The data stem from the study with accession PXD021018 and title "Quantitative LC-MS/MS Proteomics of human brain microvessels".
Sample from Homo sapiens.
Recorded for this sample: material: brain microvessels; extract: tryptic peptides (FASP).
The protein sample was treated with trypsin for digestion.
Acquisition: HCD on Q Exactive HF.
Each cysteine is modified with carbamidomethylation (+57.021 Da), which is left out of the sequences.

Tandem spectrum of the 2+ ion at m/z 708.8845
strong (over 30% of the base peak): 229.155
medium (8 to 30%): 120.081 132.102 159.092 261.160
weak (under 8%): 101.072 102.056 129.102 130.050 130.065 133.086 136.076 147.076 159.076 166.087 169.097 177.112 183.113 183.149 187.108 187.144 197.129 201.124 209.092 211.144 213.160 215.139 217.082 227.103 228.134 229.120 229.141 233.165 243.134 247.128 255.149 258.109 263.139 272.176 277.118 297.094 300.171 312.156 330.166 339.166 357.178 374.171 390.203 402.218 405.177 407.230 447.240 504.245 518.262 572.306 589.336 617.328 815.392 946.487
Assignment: IFEQVLSELEPL
Confidence: 0.99
Other contenders: n/a
Mods: none
Molecular formula: C66H105N13O21
Mass error: -0.2 ppm
Bonds covered: 7 of 11
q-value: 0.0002
Species: Homo sapiens
Neutral mass: 1415.754 Da
Termini: one end was not made by the enzyme
Order taken from the database: I1-F2, L6-E8, L9-E10
Peak labels:
101.072 → imm Q
102.056 → imm E
120.081 → imm F
132.102 → y1
183.113 → LS-H2O internal
201.124 → LS internal
209.092 → EP-H2O internal
211.144 → y2-H2O
213.160 → VL internal
215.139 → EL-CO internal
217.082 → SE internal
227.103 → EP internal
228.134 → QV internal
229.155 → y2
233.165 → a2
243.134 → EL internal
258.109 → EQ internal
261.160 → b2
277.118 → FE internal
312.156 → LSE-H2O internal
330.166 → LSE internal
339.166 → EQV-H2O internal
357.178 → EQV internal
390.203 → b3
405.177 → FEQ internal
504.245 → FEQV internal
518.262 → b4
589.336 → a5
617.328 → b5
946.487 → b8